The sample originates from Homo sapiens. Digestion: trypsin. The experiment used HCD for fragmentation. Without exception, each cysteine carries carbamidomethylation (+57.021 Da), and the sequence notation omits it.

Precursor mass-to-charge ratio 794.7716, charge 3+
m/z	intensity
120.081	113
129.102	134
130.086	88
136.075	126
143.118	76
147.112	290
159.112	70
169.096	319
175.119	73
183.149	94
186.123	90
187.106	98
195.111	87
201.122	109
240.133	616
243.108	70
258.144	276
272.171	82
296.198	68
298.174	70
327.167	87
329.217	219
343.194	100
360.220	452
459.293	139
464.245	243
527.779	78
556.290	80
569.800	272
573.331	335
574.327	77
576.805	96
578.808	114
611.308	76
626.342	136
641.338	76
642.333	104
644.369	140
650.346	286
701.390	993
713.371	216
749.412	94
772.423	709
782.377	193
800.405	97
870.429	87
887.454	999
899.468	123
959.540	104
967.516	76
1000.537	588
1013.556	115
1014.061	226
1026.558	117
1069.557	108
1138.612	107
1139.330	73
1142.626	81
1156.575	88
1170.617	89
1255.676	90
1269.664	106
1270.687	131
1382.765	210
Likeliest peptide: VSAVSGNQRVASLLIDAGANVNVK [near certain, 99%]
Molecular formula: C101H176N32O34 | Precursor error: -4.1 ppm | Explained intensity: 67% | Bond coverage: 15 of 23 | Protein match: Fibronectin type 3 and ankyrin repeat domains protein 1 (FANK1, Q8TC84) | Organism: Homo sapiens | Measured neutral mass: 2381.293 Da
Peak labels:
120.081	113	n/a
129.102	134	y1-H2O
130.086	88	y1-NH3
136.075	126	n/a
143.118	76	n/a
147.112	290	y1
159.112	70	a2
169.096	319	b2-H2O
175.119	73	n/a
183.149	94	n/a
186.123	90	n/a
187.106	98	b2
195.111	87	n/a
201.122	109	int(SL)
240.133	616	b3-H2O
243.108	70	int(NQ)
258.144	276	b3
272.171	82	n/a
296.198	68	n/a
298.174	70	n/a
327.167	87	n/a
329.217	219	n/a
343.194	100	y3-NH3
360.220	452	y3
459.293	139	y4
464.245	243	n/a
527.779	78	n/a
556.290	80	n/a
569.800	272	b12-H2O 2+
573.331	335	y5
574.327	77	n/a
576.805	96	n/a
578.808	114	b12 2+
611.308	76	n/a
626.342	136	b13-H2O 2+
641.338	76	n/a
642.333	104	n/a
644.369	140	y6
650.346	286	n/a
701.390	993	y7
713.371	216	n/a
749.412	94	n/a
772.423	709	y8
782.377	193	n/a
800.405	97	n/a
870.429	87	y9-NH3
887.454	999	y9
899.468	123	b9
959.540	104	n/a
967.516	76	n/a
1000.537	588	y10
1013.556	115	y20 2+
1014.061	226	y20 2+ isotope
1026.558	117	n/a
1069.557	108	b11
1138.612	107	n/a
1139.330	73	n/a
1142.626	81	n/a
1156.575	88	n/a
1170.617	89	n/a
1255.676	90	n/a
1269.664	106	n/a
1270.687	131	n/a
1382.765	210	b14